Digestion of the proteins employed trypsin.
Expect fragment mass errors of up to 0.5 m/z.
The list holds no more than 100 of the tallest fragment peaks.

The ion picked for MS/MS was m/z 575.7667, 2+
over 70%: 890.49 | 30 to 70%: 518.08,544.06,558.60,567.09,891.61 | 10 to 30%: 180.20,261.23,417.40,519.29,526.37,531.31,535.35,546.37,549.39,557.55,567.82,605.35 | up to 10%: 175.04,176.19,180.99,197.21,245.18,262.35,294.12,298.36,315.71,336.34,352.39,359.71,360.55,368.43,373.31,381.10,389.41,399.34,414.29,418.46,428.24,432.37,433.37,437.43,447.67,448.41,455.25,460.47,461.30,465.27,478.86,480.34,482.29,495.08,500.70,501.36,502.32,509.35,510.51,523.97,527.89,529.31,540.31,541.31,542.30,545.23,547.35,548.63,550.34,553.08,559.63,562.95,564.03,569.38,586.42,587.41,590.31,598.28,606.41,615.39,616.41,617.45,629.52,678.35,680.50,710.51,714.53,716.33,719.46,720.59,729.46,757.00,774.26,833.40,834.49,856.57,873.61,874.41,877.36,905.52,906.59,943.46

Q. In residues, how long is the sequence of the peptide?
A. Number of residues: 11.

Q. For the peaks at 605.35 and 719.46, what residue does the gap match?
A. The difference is 114.11, which corresponds to asparagine (N), residue mass 114.04.

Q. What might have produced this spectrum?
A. LM[+15.9949]GNNSTGNAR
Estimated confidence: confident
Alternatives: n/a

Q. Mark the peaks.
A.
605.35 y6
719.46 y7
833.40 y8
890.49 y9
261.23 b2
432.37 b4
546.37 b5
399.34 y4-H2O
501.36 y5-NH3
587.41 y6-H2O
414.29 b4-H2O
529.31 b5-NH3
615.39 b6-H2O
616.41 b6-NH3
716.33 b7-H2O
417.40 y4 or y8²⁺
567.09 precursor-H2O²⁺
433.37 b4 M+1
606.41 y6 M+1
617.45 b6-NH3 M+1
720.59 y7 M+1
834.49 y8 M+1
891.61 y9 M+1